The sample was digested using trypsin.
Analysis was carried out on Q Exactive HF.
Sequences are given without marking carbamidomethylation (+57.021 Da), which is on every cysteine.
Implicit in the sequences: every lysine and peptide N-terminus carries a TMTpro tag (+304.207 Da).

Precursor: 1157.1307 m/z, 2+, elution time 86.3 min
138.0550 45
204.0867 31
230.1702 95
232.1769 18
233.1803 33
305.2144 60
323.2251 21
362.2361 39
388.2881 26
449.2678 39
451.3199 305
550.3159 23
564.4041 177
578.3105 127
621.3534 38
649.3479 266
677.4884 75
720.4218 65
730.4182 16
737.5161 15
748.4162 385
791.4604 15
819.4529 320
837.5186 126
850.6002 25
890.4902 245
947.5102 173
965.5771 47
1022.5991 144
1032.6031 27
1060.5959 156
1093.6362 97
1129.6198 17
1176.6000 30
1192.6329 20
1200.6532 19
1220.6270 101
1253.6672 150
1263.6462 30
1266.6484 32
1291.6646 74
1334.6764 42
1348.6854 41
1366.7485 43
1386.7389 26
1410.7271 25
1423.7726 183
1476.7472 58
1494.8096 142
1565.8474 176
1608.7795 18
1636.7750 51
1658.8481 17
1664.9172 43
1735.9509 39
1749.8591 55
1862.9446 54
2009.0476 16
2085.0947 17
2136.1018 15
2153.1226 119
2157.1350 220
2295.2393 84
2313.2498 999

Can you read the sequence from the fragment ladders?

The neutral mass is 2312.247 Da for the 2+ precursor at m/z 1157.1307.

y ions, from the C-terminus, starting at water plus a proton (19.018):
y1 451.3199: +432.3021 = K(+304.21)
y2 564.4041: +113.0842 = L/I
y3 677.4884: +113.0843 = L/I
y4 837.5186: +160.0302 = C(+57.02)
y5 965.5771: +128.0585 = Q
y6 1022.5991: +57.0220 = G
y7 1093.6362: +71.0371 = A
y8 1253.6672: +160.0310 = C(+57.02)
y9 1366.7485: +113.0813 = L/I
y10 1423.7726: +57.0241 = G
y11 1494.8096: +71.0370 = A
y12 1565.8474: +71.0378 = A
y13 1664.9172: +99.0698 = V
y14 1735.9509: +71.0337 = A
Step from the final y ion to the whole peptide (MH+): 577.30 = a mass that would fit C(+57.02) + L/I, or S + W, after taking off the terminal +304.21

Reading the b ions from the N-terminus, with a proton (1.007) as the start:
b1 362.2361: +361.2288 = G with the terminal +304.21
b2 449.2678: +87.0317 = S
b3 578.3105: +129.0427 = E
b4 649.3479: +71.0374 = A
b5 748.4162: +99.0683 = V
b6 819.4529: +71.0367 = A
b7 890.4902: +71.0373 = A
b8 947.5102: +57.0200 = G
b9 1060.5959: +113.0857 = L/I
b10 1220.6270: +160.0311 = C(+57.02)
b11 1291.6646: +71.0376 = A
b12 1348.6854: +57.0208 = G
b13 1476.7472: +128.0618 = Q
b14 1636.7750: +160.0278 = C(+57.02)
b15 1749.8591: +113.0841 = L/I
b16 1862.9446: +113.0855 = L/I
Interval from the last b ion to the full peptide (MH+ less H2O): 432.30 = K(+304.21)

The match is the peptide GSEAVAAGLCAGQCILK. Its calculated mass is 2312.248 Da. Telling L from I takes more than these masses.

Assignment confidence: almost certain, 99%
Fragment matches: [(2313.25, "precursor"), (748.42, "b5"), (819.45, "b6"), (451.32, "y1"), (649.35, "b4"), (890.49, "b7"), (1423.77, "y10"), (564.40, "y2"), (1565.85, "y12"), (947.51, "b8"), (1060.60, "b9"), (1253.67, "y8"), (1022.60, "y6"), (1494.81, "y11"), (578.31, "b3"), (837.52, "y4"), (1220.63, "b10"), (1093.64, "y7"), (677.49, "y3"), (1291.66, "b11"), (720.42, "a5"), (305.21, "cleaved tag"), (1476.75, "b13"), (1749.86, "b15"), (1862.94, "b16"), (1636.78, "b14"), (965.58, "y5"), (1664.92, "y13"), (1366.75, "y9"), (1348.69, "b12"), (449.27, "b2"), (362.24, "b1"), (1735.95, "y14"), (621.35, "a4"), (1032.60, "a9"), (550.32, "a3"), (1192.63, "a10"), (1608.78, "a14"), (791.46, "a6")]